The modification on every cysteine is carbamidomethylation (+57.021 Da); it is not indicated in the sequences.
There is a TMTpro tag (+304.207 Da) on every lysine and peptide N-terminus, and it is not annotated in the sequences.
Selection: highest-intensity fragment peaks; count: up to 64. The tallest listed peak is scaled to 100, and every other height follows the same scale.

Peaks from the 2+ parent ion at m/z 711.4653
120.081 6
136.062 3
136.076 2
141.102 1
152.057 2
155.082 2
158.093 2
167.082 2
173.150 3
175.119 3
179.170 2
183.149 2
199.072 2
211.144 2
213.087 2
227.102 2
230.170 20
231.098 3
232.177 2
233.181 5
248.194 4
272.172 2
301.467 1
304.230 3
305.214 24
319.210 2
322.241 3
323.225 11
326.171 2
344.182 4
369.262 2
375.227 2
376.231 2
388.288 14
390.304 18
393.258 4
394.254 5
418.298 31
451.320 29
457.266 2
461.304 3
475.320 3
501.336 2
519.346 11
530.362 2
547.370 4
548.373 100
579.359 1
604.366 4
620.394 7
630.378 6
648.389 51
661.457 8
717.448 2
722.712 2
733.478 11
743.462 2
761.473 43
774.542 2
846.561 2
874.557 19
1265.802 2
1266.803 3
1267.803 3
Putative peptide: LTEIIPK
Posterior probability: 99%
Alternative assignments: none
Theoretical neutral mass: 1420.9150 Da
Mass error: +0.7 ppm
Explained intensity: 74%
Cleavages seen: 6 of 6
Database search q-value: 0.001
Source protein: Integrin beta-2 (Itgb2, P11835)
Location: 334-340
Protein's organism: Mus musculus
Measured neutral mass: 1420.916 Da
Order not fixed by the main ion series: none
Fragment annotation:
183.149	int(IP-CO)
211.144	int(IP)
213.087	int(TE-H2O)
231.098	int(TE)
305.214	whole tag
326.171	int(TEI-H2O)
344.182	int(TEI)
390.304	a1
418.298	b1
451.320	y1
457.266	int(TEII)
501.336	b2-H2O
519.346	b2
530.362	y2-H2O
548.373	y2
620.394	a3
630.378	b3-H2O
648.389	b3
661.457	y3
733.478	a4
743.462	b4-H2O
761.473	b4
774.542	y4
846.561	a5
874.557	b5

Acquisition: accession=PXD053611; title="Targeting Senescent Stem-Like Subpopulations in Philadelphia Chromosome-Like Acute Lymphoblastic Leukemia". The material is from Mus musculus. Sample conditions: run type: fraction series; material: leukemia cells from xenograft; health: CRLF2-rearranged Ph-like B-cell acute lymphoblastic leukemia; treatment: ruxolitinib in vivo; extract: TiO2 phosphopeptide enrichment; mixed channels: ruxolitinib 0, 3, 7, 28, 56 days in two xenograft models; fraction: 14. The digesting enzyme was trypsin. Instrument used: Q Exactive HF. Fragmentation used: HCD.